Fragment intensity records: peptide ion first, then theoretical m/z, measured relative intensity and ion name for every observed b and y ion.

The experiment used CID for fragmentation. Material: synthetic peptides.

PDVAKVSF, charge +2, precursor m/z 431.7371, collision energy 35
166.086 22 y1
213.087 82 b2
253.118 28 y2
305.682 2 b6++
312.155 33 b3
349.198 18 b7++
352.187 6 y3
383.193 14 b4
480.282 18 y4
511.287 10 b5
551.319 67 y5
610.356 20 b6
650.387 100 y6
697.388 17 b7
765.414 45 y7

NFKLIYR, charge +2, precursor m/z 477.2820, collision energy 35
175.119 10 y1
262.119 14 b2
338.182 23 y2
346.726 24 y5++
390.214 5 b3
420.261 31 y6++
451.266 52 y3
503.298 15 b4
564.350 100 y4
616.382 5 b5
692.445 65 y5
779.445 3 b6
839.514 2 y6

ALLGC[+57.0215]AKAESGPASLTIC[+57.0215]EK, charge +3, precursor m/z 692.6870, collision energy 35
276.155 4 y2
298.213 7 b3
325.663 1 y5++
355.234 3 b4
382.205 2 y6++
393.221 1 b8++
425.721 2 y7++
436.186 30 y3
457.742 5 b9++
501.258 35 b10++
509.766 61 y9++
515.265 8 b5
529.769 22 b11++
538.276 23 y10++
549.270 42 y4
578.295 10 b12++
581.792 25 y11++
586.302 11 b6
613.814 44 b13++
646.314 3 y12++
650.318 100 y5
657.330 57 b14++
681.832 10 y13++
713.872 13 b15++
714.397 26 b7
745.880 10 y14++
763.402 44 y6
764.395 55 b16++
781.398 16 y15++
785.434 5 b8
820.937 15 b17++
850.434 52 y7
861.413 20 y16++
889.924 80 y17++
900.953 14 b18++
914.476 21 b9
921.471 9 y8
946.466 93 y18++
965.474 15 b19++
1001.508 17 b10
1003.008 3 y19++
1018.524 27 y9
1058.530 40 b11
1075.545 6 y10
1162.577 3 y11
1226.620 2 b13

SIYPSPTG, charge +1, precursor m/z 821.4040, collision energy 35
274.140 20 y3
361.172 2 y4
364.187 4 b3
458.225 100 y5
548.271 9 b5
621.288 41 y6
746.372 9 b7

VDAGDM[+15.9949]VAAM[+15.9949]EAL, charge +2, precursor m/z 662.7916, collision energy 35
203.139 3 y2
215.103 8 b2
286.140 3 b3
332.182 10 y3
343.161 3 b4
458.188 8 b5
479.217 55 y4
550.254 68 y5
605.224 40 b6
621.291 83 y6
704.292 100 b7
720.360 20 y7
775.329 80 b8
846.366 83 b9
867.395 80 y8
982.422 5 y9
993.402 25 b10
1039.443 5 y10
1122.444 38 b11
1193.481 23 b12

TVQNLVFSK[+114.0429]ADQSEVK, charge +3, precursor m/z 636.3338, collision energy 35
201.123 9 b2
246.181 3 y2
329.182 3 b3
375.224 1 y3
443.225 2 b4
462.256 4 y4
509.762 5 y8++
553.278 10 y9++
556.309 7 b5
566.311 2 b9++
590.314 5 y5
601.830 3 b10++
626.812 30 y10++
655.377 4 b6
659.344 3 b11++
676.346 25 y11++
705.341 8 y6
723.373 2 b12++
732.888 9 y12++
776.378 12 y7
789.910 40 y13++
802.446 3 b7
831.410 4 b14++
853.939 100 y14++
880.944 2 b15++
889.478 1 b8
903.473 3 y15++
1018.516 1 y8
1105.548 1 y9
1252.617 2 y10

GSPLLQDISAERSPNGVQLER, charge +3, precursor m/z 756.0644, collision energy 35
355.198 4 b4
456.749 8 y8++
468.282 17 b5
578.315 21 y10++
596.340 4 b6
634.336 12 b12++
642.836 17 y11++
678.355 33 y12++
711.367 8 b7
721.871 46 y13++
726.378 4 b14++
778.413 25 y14++
824.451 8 b8
835.926 38 y15++
861.444 4 b17++
899.956 100 y16++
911.483 8 b9
912.490 17 y8
956.498 58 y17++
999.522 8 y9
1013.040 21 y18++
1061.566 21 y19++

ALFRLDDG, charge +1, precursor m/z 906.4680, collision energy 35
488.298 5 b4
716.409 37 b6
722.347 1 y6
831.436 100 b7

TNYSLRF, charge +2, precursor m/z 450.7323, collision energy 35
166.086 17 y1
216.098 50 b2
322.187 12 y2
343.187 6 y5++
368.193 19 b6++
379.161 23 b3
400.208 4 y6++
435.271 22 y3
466.193 2 b4
522.303 49 y4
579.277 2 b5
685.367 100 y5
735.378 15 b6
799.410 2 y6

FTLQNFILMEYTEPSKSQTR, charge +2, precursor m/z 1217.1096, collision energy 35
490.266 2 b4
491.257 10 y4
598.799 4 y10++
604.309 4 b5
619.352 3 y5
706.384 4 y6
751.377 4 b6
785.383 5 y13++
803.437 100 y7
841.925 2 y14++
864.461 6 b7
915.459 7 y15++
932.480 27 y8
972.480 9 y16++
977.545 5 b8
1015.501 4 b17++
1033.527 37 y9
1036.510 7 y17++
1079.530 1 b18++
1093.052 8 y18++
1108.586 6 b9
1130.054 2 b19++
1143.575 4 y19++
1196.591 48 y10
1237.629 4 b10
1325.633 45 y11
1400.692 3 b11
1456.674 53 y12
1501.740 2 b12
1569.758 56 y13
1630.782 3 b13
1682.842 21 y14
1829.910 6 y15
1943.953 5 y16

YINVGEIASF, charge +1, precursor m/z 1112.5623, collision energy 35
391.198 14 b3
437.239 1 y4
490.266 9 b4
547.287 3 b5
566.282 2 y5
623.304 12 y6
676.330 38 b6
722.372 24 y7
789.414 78 b7
836.415 2 y8
860.451 76 b8
947.483 100 b9